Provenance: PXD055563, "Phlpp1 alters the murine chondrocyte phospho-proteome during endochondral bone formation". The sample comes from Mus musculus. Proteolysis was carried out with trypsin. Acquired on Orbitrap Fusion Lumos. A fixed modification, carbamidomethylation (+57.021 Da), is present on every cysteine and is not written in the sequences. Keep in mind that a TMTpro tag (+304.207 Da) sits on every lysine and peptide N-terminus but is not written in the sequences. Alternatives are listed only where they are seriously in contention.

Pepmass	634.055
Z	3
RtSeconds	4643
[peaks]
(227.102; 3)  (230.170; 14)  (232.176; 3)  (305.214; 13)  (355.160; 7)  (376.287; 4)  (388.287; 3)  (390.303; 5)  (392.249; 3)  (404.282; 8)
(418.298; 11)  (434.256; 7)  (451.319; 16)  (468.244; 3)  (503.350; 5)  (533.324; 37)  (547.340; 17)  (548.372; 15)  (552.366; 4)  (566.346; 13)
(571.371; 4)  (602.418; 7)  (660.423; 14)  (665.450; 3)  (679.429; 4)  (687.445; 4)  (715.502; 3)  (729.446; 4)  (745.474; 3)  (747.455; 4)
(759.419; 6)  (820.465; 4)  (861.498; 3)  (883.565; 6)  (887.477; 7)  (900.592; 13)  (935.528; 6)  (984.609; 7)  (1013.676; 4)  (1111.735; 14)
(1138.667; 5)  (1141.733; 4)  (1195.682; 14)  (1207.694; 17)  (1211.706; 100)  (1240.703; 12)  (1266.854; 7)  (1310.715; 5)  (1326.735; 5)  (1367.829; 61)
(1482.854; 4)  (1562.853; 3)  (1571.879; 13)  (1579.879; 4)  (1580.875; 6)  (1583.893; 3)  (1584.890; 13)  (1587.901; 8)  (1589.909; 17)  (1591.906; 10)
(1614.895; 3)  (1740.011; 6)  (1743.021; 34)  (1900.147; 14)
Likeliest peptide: LDPEQLPVRPK
Probability: 99%
Not ruled out: none
Mods: only the fixed ones; Bond coverage: 7 of 10; Source protein: CD2-associated protein (Cd2ap, Q9JLQ0); Protein's organism: Mus musculus; Measured neutral mass: 1899.143 Da
Peaks accounted for:
* 1367.829 = y9
* 533.324 = b2
* 451.319 = y1
* 548.372 = y2
* 1900.147 = precursor
* 305.214 = intact tag
* 900.592 = y5
* 418.298 = b1
* 887.477 = b5
* 355.160 = PEQ internal
* 759.419 = b4
* 883.565 = y5-NH3
* 390.303 = a1
* 1141.733 = y7
* 1013.676 = y6
* 1482.854 = y10
* 571.371 = y7++
* 687.445 = y3-NH3
* 468.244 = PEQL internal